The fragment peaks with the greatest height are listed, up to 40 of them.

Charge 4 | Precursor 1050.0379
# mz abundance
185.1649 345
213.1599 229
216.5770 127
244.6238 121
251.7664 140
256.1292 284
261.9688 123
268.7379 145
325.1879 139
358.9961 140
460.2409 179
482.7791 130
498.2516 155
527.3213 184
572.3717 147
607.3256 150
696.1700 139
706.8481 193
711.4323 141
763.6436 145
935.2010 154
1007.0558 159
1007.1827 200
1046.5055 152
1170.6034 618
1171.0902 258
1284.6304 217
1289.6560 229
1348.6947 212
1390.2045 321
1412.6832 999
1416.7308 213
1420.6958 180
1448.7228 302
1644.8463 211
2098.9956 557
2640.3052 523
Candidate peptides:
1. VLTNVALDNFTLPGTPGFPLNNVYQVPVQDHNSM(ox)DLLK - 60%
Interpreted peaks: y12 1412.6832, y20^2 1170.6034, a2 185.1649, y26^2 1448.7228, int(PGT) 256.1292, b2 213.1599, y26-64^2 1416.7308, y12-64 1348.6947, y12^2 706.8481, b5 527.3213, b7 711.4323, int(PLN) 325.1879

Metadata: The sample analysed here came from Saccharomyces cerevisiae. Conditions of this sample: material: affinity pull-down eluate. Digest: trypsin. The mass spectrometer was Orbitrap Fusion Lumos. The software merged each recognised isotope cluster into one peak at charge 1.